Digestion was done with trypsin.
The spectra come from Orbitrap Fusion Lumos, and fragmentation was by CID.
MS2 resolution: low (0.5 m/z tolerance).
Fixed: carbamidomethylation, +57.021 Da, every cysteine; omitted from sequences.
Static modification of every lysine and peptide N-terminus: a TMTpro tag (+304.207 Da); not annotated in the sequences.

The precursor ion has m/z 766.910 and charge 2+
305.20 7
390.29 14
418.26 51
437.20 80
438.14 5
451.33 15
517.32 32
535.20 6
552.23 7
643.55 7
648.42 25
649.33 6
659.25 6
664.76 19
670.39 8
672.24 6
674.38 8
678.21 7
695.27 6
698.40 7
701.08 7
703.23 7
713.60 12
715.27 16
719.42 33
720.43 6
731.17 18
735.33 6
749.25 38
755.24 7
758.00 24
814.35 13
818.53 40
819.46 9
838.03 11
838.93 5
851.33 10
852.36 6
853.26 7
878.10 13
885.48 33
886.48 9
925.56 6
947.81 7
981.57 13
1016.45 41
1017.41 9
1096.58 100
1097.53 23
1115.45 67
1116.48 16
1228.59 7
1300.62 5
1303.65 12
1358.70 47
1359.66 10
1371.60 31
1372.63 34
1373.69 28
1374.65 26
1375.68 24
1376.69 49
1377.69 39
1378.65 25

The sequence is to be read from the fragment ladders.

The neutral mass is 1531.805 Da for the 2+ precursor at m/z 766.910.

Starting from water plus a proton (19.018), the y series reads from the C-terminus:
y(n) 437.20: +418.18 = a gap (residues unknown)
y(n) 552.23: +115.03 = D
y(n) 715.27: +163.04 = Y
y(n) 814.35: +99.08 = V
y(n) 885.48: +71.13 = A
y(n) 1016.45: +130.97 = M
y(n) 1115.45: +99.00 = V
Delta (MH+ - last y): 417.36 = L/I with the terminal +304.21

b ladder (N-terminus first), start = proton (1.007):
b1 418.26: +417.25 = L/I with the terminal +304.21
b2 517.32: +99.06 = V
b3 648.42: +131.10 = M
b4 719.42: +71.00 = A
b5 818.53: +99.11 = V
b6 981.57: +163.04 = Y
b7 1096.58: +115.01 = D
b9 1358.70: +262.12 = possibly D + F, or D + M(+15.99), or M + M, or V + Y
Mass difference, last b ion to MH+ minus H2O: 156.10 = R

These singly charged ions give only part of the sequence: LVMAVYD<262.12>R. L stands for leucine or isoleucine, which have the same mass.

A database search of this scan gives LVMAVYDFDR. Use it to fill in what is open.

Gap 262.12 -> FD (262.095)
Whole peptide: calculated 1531.803 Da, measured 1531.805.

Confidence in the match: very strong
Peak identities: a(1) at 390.29, b(1) at 418.26, y(3) at 437.20, y(3) 13C at 438.14, b(2) at 517.32, y(4)-NH3 at 535.20, y(4) at 552.23, b(3) at 648.42, b(3) 13C at 649.33, y(5)-NH3 at 698.40, y(5) at 715.27, b(4) at 719.42, b(4) 13C at 720.43, precursor-H2O 2+ at 758.00, y(6) at 814.35, b(5) at 818.53, b(5) 13C at 819.46, y(7) at 885.48, y(7) 13C at 886.48, b(6) at 981.57, y(8) at 1016.45, y(8) 13C at 1017.41, b(7) at 1096.58, y(9) at 1115.45, y(9) 13C at 1116.48, b(9) at 1358.70, b(9) 13C at 1359.66